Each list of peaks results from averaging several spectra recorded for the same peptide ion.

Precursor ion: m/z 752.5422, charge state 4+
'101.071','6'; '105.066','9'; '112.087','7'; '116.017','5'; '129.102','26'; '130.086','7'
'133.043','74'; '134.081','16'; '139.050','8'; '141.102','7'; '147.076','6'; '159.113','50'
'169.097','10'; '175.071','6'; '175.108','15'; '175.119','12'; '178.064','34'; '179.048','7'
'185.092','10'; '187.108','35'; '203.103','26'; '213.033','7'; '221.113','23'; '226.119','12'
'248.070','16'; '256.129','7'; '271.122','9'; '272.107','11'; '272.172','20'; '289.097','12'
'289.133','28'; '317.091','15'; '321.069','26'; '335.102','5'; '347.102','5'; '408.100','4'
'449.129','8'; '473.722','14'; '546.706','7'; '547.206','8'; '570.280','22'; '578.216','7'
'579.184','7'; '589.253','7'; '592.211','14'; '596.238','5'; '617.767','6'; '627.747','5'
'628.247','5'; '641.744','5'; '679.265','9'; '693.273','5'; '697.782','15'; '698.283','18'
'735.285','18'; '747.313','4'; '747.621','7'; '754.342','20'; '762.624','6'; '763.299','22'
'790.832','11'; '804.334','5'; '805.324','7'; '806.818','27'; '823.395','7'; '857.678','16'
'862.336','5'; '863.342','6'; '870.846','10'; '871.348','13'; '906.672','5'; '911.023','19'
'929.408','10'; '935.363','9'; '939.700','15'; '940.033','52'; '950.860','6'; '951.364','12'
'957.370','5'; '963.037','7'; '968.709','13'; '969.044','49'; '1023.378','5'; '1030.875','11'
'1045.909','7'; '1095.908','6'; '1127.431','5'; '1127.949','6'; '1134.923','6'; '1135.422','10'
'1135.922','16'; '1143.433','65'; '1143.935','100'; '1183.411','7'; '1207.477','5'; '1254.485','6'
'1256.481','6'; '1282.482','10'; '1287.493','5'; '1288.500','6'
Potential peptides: {"VSSC(cam)C(cam)KPQC(cam)C(cam)QSMC(cam)C(cam)QPTC(cam)C(cam)RPR": "99%"}
Formula: C111H187N41O39S9 | Intensity explained: 45% | Backbone bonds with an ion: 14 of 22 | From protein: Keratin-associated protein 4-11 (KRTAP4-11, Q9BYQ6) | Location: 81-103
Ions assigned: Q immonium = 101.071; R-NH3 immonium = 112.087; C(cam) immonium = 133.043; a2 = 159.113; b2-H2O = 169.097; y1 = 175.119; b2 = 187.108; b3-H2O = 256.129; y2 = 272.172; internal SSC(cam)-H2O = 317.091; internal SSC(cam) = 335.102; internal SC(cam)C(cam) = 408.100; internal QC(cam)C(cam) = 449.129; y7++ = 473.722; internal TC(cam)C(cam)R = 578.216; y9++ = 617.767; y10++ = 697.782; y10++ M+1 = 698.283; y17+++ = 762.624; y11++ = 763.299; y18+++ = 805.324; y12++ = 806.818; y13-NH3++ = 862.336; y13++ = 870.846; y13++ M+1 = 871.348; y14++ = 950.860; y14++ M+1 = 951.364; y15++ = 1030.875; y17-NH3++ = 1134.923; y17-NH3++ M+1 = 1135.422; y17-NH3++ M+2 = 1135.922; y17++ = 1143.433; y17++ M+1 = 1143.935; y18++ = 1207.477; y19++ = 1287.493

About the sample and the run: Organism of origin: Homo sapiens. Method used for fragmentation: HCD.